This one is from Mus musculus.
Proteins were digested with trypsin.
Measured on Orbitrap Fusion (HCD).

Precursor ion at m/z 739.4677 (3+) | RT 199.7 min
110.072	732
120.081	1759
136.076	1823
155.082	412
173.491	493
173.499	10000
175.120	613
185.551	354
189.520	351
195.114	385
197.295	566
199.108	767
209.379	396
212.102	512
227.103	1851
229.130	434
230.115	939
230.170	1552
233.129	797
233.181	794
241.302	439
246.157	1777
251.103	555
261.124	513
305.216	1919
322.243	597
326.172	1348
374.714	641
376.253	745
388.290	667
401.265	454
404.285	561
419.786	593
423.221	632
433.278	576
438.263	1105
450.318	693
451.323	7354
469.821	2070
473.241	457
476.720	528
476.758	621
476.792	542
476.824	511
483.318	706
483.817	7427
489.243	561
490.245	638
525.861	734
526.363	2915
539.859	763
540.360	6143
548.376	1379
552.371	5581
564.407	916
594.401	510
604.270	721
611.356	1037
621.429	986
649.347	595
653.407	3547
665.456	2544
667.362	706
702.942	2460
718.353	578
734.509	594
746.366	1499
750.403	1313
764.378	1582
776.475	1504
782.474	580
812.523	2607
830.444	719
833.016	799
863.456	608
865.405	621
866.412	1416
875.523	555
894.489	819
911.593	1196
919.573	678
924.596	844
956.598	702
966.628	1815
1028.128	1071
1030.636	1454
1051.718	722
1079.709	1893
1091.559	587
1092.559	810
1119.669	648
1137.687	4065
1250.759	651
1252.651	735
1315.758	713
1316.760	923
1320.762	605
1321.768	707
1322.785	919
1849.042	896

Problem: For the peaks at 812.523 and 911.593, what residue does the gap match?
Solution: Delta = 99.070; match: valine (V) (residue mass 99.068).

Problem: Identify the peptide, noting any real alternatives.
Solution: [TMTpro]-K[TMTpro]TQIPEVFLTK[TMTpro]
Reliability: 0.99

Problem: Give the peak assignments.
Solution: y1 451.323 | y2 552.371 | y3 665.456 | y4 812.523 | y5 911.593 | y7 1137.687 | b2++ 419.786 | b3 966.628 | b3++ 483.817 | b4 1079.709 | b4++ 540.360 | b6++ 653.407 | b7++ 702.942 | b8++ 776.475 | b9++ 833.016 | y7-H2O 1119.669 | a4 1051.718 | internal PE-CO 199.108 | internal TQ-H2O 212.102 | internal PE 227.103 | internal TQ 230.115 | internal PEV 326.172 | internal PEVF 473.241 | immonium F 120.081 | intact tag 305.216
Looks chimeric with: [TMTpro]-AEDGSVIDYELIDQDAR, charge 3, m/z 738.37; its peaks: y1 175.120 | y2 246.157 | y4 489.243 | y5 604.270 | b5 764.378 | y7 830.444 | b8 1091.559